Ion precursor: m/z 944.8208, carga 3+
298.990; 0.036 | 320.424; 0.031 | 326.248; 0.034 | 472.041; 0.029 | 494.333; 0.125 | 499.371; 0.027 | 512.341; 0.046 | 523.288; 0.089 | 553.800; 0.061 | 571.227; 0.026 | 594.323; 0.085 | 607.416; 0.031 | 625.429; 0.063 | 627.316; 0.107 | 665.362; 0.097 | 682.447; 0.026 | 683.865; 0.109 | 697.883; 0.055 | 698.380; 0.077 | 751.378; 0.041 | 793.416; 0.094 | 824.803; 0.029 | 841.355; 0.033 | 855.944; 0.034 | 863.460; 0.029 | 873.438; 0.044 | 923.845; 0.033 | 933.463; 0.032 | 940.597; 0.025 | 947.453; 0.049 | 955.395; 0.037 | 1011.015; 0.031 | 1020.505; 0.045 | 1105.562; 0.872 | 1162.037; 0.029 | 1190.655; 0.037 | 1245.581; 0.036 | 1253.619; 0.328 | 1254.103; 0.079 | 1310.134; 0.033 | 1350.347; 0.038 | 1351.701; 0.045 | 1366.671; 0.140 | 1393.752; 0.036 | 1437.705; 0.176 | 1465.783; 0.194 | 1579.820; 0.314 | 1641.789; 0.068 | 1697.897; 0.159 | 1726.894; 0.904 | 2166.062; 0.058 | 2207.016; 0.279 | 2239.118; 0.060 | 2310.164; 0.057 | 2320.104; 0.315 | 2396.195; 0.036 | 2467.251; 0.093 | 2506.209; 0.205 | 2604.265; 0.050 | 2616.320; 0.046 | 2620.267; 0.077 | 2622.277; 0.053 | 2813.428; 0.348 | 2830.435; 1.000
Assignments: 523.288 y5, 594.323 y6, 665.362 y7, 793.416 y8, 1105.562 y11, 1366.671 y13, 1437.705 y14, 1641.789 y16, 2207.016 y22, 2320.104 y23, 2506.209 y25, 1253.619 y25^2, 1310.134 y26^2, 326.248 b3, 512.341 b5, 625.429 b6, 682.447 b7, 1190.655 b12, 697.883 b14^2, 1465.783 b15, 1579.820 b16, 1726.894 b17, 2396.195 b24, 2467.251 b25, 494.333 b5-H2O, 607.416 b6-H2O, 1011.015 b20-H2O^2, 698.380 b14^2 isotope
Peptide call: VLLSVLGNHQ(deam)GAGFANFPSQQAASAFAK picked at isotope +1
Match confidence: 0.90
Alternatives: nothing close
Modifications: deamidation on Q10; Formula: C128H195N35O38; Theoretical neutral mass: 2830.4402 Da; Bond coverage: 16 of 27; Neutral mass: 2831.441 Da (M+1 peak)

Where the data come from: enzyme=trypsin. MS instrument: timsTOF Pro | fragmentation: CID.